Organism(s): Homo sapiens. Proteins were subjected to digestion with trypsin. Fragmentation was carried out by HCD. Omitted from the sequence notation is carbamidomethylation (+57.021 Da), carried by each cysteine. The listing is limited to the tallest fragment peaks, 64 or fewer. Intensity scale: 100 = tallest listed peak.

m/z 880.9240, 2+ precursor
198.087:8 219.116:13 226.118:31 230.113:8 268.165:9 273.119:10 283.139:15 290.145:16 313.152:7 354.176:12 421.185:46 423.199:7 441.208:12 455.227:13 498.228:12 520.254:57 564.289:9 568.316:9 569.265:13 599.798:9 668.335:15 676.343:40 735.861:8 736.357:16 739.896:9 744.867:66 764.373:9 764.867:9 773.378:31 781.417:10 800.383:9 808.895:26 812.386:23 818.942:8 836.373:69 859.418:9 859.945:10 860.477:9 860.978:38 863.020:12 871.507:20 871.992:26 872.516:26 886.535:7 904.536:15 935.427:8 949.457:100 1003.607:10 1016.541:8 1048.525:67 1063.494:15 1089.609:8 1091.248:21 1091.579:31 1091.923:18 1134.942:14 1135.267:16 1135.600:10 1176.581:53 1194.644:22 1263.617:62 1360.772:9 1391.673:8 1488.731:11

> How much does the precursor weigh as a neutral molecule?
By the relation M = (m/z − 1.00728) × 2, M is 1759.833 Da.

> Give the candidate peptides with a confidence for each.
[Carbamyl]-TAGPQSQVLCGVVMDR (0.99)

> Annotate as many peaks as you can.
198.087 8 b2-H2O
219.116 13 ?
226.118 31 internal PQ
230.113 8 ?
268.165 9 ?
273.119 10 b3
283.139 15 internal GPQ
290.145 16 y2
313.152 7 internal PQS
354.176 12 internal AGPQ
421.185 46 y3
423.199 7 ?
441.208 12 internal PQSQ
455.227 13 ?
498.228 12 b5
520.254 57 y4
564.289 9 ?
568.316 9 ?
569.265 13 ?
599.798 9 ?
668.335 15 ?
676.343 40 y6
735.861 8 y13-H2O++
736.357 16 y13-NH3++
739.896 9 ?
744.867 66 y13++
764.373 9 y14-H2O++
764.867 9 y14-NH3++
773.378 31 y14++
781.417 10 ?
800.383 9 y15-NH3++
808.895 26 y15++
812.386 23 b8
818.942 8 ?
836.373 69 y7
859.418 9 ?
859.945 10 ?
860.477 9 ?
860.978 38 ?
863.020 12 ?
871.507 20 ?
871.992 26 ?
872.516 26 ?
886.535 7 ?
904.536 15 ?
935.427 8 ?
949.457 100 y8
1003.607 10 ?
1016.541 8 ?
1048.525 67 y9
1063.494 15 ?
1089.609 8 ?
1091.248 21 ?
1091.579 31 ?
1091.923 18 ?
1134.942 14 ?
1135.267 16 ?
1135.600 10 ?
1176.581 53 y10
1194.644 22 ?
1263.617 62 y11
1360.772 9 ?
1391.673 8 y12
1488.731 11 y13

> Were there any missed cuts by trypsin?
It has none.

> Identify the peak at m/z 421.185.
m/z 421.185: y3, the last 3 residues (MDR), charge 1+.

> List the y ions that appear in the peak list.
y2, y3, y4, y6, y7, y8, y9, y10, y11, y12, y13, y14 and y15.

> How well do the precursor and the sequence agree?
Compared with the calculated m/z (880.9245), the error amounts to -0.6 ppm.